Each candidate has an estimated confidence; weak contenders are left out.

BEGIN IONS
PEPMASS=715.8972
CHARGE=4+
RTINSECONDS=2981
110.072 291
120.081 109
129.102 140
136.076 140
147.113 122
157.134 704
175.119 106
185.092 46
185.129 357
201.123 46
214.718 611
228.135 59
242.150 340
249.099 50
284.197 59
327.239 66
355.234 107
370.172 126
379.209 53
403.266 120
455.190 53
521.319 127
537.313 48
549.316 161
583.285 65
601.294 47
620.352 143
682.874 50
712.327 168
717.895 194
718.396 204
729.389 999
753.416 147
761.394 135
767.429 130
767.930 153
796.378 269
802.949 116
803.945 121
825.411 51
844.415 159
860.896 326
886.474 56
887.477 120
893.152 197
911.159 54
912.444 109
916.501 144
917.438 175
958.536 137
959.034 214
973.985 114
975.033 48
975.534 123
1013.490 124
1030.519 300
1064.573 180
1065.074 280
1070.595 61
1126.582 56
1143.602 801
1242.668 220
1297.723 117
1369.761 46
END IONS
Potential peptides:
1. LAGLLQHPDPIVINHVISVDPNDQKK (almost certain)
Modified residues: none; Elemental formula: C128H210N36O38; Calculated monoisotopic mass: 2859.5607 Da; Mass error: -0.3 ppm; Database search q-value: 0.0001; Source protein: SWI/SNF-related matrix-associated actin-dependent regulator of chromatin subfamily D member 2 (SMARCD2, Q92925); Precursor neutral mass: 2859.560 Da; Residues the ladder does not order: L5-H7, P8-D9, P10-H15, S18-V19, P21-D23, Q24-K25
Annotated peaks: 147.113 [y1+] | 403.266 [y3+] | 729.389 [y6+] | 844.415 [y7+] | 1030.519 [y9+] | 1143.602 [y10+] | 1242.668 [y11+] | 958.536 [y17++] | 1064.573 [y19++] | 916.501 [y25+++] | 185.129 [b2+] | 242.150 [b3+] | 355.234 [b4+] | 129.102 [y1-H2O+] | 1013.490 [y9-NH3+] | 1126.582 [y10-NH3+] | 157.134 [a2+] | 327.239 [a4+] | 201.123 [internal IS] | 228.135 [internal IN] | 284.197 [internal GLL] | 379.209 [internal LQH] | 455.190 [internal PNDQ] | 583.285 [internal PNDQK] | 110.072 [immonium H] | 959.034 [y17++ isotope] | 1065.074 [y19++ isotope]

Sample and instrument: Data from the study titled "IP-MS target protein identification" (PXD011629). Monoclonal antibodies were used to immunoprecipitate their target proteins from cell culture extracts, maize or zebrafish tissue lysates. The specific bands, identified by comparison with a negative antibody control on SDS-PAGE and Western blot, were excised and analysed by LC-MS/MS to identify the antigen. The enzyme used for digestion was trypsin. Fragmentation | HCD.